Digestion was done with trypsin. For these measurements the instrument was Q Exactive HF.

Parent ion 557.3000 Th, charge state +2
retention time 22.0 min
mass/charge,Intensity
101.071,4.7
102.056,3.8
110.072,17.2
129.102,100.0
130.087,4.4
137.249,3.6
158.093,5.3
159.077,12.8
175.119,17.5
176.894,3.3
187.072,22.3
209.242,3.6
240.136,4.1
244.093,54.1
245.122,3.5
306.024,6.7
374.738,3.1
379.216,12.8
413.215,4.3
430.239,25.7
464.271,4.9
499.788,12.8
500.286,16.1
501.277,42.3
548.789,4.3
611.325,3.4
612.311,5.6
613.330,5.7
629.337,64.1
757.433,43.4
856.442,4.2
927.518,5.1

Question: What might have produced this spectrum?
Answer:
- DAGLKQAPASR | fairly confident

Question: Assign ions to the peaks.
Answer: 101.07 [immonium Q] | 158.09 [y1-NH3] | 159.08 [a2] | 175.12 [y1] | 187.07 [b2] | 240.14 [internal APA] | 244.09 [b3] | 245.12 [y2-NH3] | 379.22 [y7++] | 413.22 [y4-NH3] | 430.24 [y4] | 464.27 [y9++] | 499.79 [y10++] | 500.29 [y10++ M+1] | 501.28 [y5] | 548.79 [parent-NH3++] | 611.33 [y6-H2O] | 612.31 [y6-NH3] | 613.33 [b6] | 629.34 [y6] | 757.43 [y7]